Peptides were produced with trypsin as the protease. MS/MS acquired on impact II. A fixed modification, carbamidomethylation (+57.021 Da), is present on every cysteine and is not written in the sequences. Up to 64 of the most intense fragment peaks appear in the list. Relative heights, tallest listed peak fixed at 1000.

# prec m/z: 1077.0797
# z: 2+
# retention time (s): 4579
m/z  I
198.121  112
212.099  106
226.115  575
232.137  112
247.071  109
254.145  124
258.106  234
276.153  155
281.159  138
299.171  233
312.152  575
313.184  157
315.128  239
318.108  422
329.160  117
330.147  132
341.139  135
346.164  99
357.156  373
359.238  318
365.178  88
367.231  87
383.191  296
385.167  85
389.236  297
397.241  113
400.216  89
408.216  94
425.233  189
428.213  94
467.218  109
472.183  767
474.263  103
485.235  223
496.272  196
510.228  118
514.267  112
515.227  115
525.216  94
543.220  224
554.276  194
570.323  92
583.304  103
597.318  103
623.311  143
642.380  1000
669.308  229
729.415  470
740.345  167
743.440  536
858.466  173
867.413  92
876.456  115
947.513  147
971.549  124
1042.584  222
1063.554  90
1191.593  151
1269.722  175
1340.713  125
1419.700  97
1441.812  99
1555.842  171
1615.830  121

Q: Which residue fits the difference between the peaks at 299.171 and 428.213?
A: Peak-to-peak difference 129.042; matches glutamate (E), residue mass 129.043.

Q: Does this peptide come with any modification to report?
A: None to report.

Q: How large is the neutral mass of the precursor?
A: Taking the proton mass 1.00728 off the m/z and then multiplying by 2 gives 2152.145 Da.

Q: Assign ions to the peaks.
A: 359.238 y3 +AIR; 474.263 y4 +D; 743.440 y7 +GVL; 858.466 y8 +D; 971.549 y9 +L; 1042.584 y10 +A; 1269.722 y12 +NL; 1441.812 y14 +TA; 1555.842 y15 +N; 299.171 b3 +AVQ; 428.213 b4 +E; 485.235 b5 +G; 570.323 y5-NH3; 281.159 b3-H2O; 467.218 b5-H2O; 867.413 b9-NH3; 400.216 a4; 315.128 int QEG

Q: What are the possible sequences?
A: AVQEGINTANLALDGVLDAIR
Assignment confidence: secure, 99%

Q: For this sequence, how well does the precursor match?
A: The expected m/z is 1077.0817, making the error -1.8 ppm.

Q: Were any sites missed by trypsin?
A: No, none.